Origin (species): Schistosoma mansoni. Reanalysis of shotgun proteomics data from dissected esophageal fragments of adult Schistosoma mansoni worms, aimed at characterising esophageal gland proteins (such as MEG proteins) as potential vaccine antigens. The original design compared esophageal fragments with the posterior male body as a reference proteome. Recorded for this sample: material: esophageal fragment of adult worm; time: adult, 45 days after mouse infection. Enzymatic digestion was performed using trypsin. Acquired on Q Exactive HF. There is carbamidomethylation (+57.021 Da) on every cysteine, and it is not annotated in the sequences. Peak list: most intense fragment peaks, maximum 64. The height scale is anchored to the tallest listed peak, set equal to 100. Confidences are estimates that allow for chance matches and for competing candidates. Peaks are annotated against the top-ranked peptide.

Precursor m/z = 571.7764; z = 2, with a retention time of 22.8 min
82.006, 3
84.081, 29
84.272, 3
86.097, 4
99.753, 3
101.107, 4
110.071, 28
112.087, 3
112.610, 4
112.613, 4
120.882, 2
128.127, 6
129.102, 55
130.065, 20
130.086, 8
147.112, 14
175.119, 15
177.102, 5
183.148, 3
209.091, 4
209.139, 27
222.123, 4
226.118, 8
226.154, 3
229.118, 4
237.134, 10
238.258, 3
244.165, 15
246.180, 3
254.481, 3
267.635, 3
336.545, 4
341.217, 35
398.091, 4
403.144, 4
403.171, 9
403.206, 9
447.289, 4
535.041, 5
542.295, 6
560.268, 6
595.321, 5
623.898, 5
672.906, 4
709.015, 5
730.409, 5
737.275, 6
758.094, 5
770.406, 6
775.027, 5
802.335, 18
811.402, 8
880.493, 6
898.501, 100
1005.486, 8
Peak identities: 147.11 -> y_1 +K; 244.17 -> y_2 +P; 341.22 -> y_3 +P; 1005.49 -> y_9; 237.13 -> b_2 +HV; 802.34 -> b_7; 129.10 -> y_1-18; 130.09 -> y_1-17; 226.15 -> y_2-18; 209.14 -> a_2; 403.14 -> internal-DSEA; 84.08 -> imm(K-17); 101.11 -> imm(K); 110.07 -> imm(H)
Candidate: HVYDSEAPPK (very strong)
PTMs: none | Formula: C51H75N13O17 | Calculated mass: 1141.5404 Da | Explained intensity: 45% | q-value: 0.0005 | Organism: Schistosoma mansoni